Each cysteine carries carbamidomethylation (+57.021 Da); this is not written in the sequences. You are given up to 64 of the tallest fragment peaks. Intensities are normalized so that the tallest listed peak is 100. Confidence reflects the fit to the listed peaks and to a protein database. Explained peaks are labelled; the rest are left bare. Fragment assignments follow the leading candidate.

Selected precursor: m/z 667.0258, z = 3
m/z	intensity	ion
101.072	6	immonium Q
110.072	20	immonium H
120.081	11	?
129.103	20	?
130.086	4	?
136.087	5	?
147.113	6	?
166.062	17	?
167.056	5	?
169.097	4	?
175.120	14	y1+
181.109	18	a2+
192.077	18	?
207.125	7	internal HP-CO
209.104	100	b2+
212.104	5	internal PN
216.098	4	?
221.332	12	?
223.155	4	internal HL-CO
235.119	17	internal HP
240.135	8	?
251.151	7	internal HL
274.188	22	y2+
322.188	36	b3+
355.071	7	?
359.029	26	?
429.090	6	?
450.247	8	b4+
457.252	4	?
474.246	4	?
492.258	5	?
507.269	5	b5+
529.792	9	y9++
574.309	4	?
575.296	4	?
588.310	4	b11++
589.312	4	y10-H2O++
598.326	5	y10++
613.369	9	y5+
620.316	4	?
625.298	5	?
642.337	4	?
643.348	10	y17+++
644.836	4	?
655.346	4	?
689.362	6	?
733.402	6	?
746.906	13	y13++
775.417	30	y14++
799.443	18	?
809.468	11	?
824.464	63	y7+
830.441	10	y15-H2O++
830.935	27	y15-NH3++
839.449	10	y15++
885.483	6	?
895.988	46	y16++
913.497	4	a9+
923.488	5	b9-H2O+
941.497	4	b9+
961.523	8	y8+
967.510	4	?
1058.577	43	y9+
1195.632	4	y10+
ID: AHLQGPLSHPHPNPIEVR (0.99)
Chemical formula: C89H139N29O24 | Bonds covered: 12 of 17 | Source protein: WD repeat and FYVE domain-containing protein 3 (WDFY3, Q8IZQ1) | Position in protein: 3358-3375

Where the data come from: Sample origin: Homo sapiens. Recorded for this sample: material: bladder tissue; method: LC-MS/MS, Q Exactive HF. The protease here was trypsin. The fragmentation method was HCD.